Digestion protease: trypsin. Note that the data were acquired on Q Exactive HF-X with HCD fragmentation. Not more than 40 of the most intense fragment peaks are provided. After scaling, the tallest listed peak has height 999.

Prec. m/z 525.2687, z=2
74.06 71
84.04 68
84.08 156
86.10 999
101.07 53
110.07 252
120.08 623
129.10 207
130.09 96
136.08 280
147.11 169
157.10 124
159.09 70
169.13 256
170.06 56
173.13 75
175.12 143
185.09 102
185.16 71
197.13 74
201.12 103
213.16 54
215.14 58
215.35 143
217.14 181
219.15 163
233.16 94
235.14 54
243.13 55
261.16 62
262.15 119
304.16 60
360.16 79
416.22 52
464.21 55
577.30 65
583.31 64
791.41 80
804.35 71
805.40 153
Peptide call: LMDLLSDSR (almost certain, 99%)
Molecular formula: C43H76N12O16S
Error: +0.5 ppm
Backbone bonds with an ion: 6 of 8
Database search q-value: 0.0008
Observed mass: 1048.523 Da
Stretches of unproven order: L1-M2, S6-D7
Peak labels: 86.10 (L/I immonium), 175.12 (y1), 217.14 (a2), 262.15 (y2), 360.16 (b3), 464.21 (y4), 577.30 (y5), 805.40 (y7)